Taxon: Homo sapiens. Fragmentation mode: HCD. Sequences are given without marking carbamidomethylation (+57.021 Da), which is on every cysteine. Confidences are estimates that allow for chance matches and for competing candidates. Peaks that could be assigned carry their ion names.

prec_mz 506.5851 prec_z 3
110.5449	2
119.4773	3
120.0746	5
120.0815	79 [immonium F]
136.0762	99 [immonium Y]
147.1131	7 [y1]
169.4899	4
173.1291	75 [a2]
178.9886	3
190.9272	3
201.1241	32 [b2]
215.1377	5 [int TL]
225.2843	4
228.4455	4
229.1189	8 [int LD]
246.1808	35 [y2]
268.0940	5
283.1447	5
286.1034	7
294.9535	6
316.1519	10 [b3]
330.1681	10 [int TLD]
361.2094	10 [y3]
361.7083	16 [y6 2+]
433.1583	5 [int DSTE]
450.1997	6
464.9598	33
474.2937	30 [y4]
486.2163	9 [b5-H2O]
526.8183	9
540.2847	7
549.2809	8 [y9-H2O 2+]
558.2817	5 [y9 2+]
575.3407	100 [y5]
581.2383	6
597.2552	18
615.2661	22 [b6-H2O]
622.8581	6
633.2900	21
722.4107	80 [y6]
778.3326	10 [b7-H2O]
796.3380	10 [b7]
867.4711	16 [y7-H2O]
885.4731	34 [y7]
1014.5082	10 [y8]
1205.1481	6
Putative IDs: {"SLDSTEYFTLDVK": "99%"}
Formula: C68H104N14O25 | Monoisotopic mass: 1516.7297 Da | Share of listed intensity explained: 82% | Backbone bonds with an ion: 11 of 12 | Taxon: Homo sapiens | Neutral mass: 1516.733 Da